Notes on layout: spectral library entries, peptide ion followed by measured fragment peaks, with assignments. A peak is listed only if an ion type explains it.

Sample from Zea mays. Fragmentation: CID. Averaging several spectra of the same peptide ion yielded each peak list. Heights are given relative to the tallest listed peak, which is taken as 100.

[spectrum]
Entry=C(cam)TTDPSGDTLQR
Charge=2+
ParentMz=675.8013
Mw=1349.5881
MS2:
262.083  7 b2
363.124  7 b3
416.252  4 y3
437.219  9 y8^2
460.144  10 b4-H2O
478.152  25 b4
517.304  6 y4
575.198  4 b5
666.780  10 precursor-H2O^2
689.349  12 y6
776.379  20 y7
873.432  100 y8
988.460  23 y9
1071.490  3 y10-H2O
1089.502  31 y10
1190.556  6 y11
Assignment confidence: almost certain, 99%

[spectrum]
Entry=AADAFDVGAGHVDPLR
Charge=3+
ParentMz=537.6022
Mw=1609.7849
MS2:
258.104  38 b3
301.146  19 a4
329.145  15 b4
385.248  97 y3
397.212  32 y7^2
449.161  27 int DAFD
461.238  30 y9^2
500.271  37 y4
501.770  14 y10-H2O^2
510.777  43 y10^2
568.291  26 y11^2
599.341  53 y5
641.821  75 y12^2
736.398  27 y6
793.417  57 y7
864.451  38 y8
921.473  100 y9
1020.541  50 y10
1135.558  13 y11
Assignment confidence: almost certain, 99%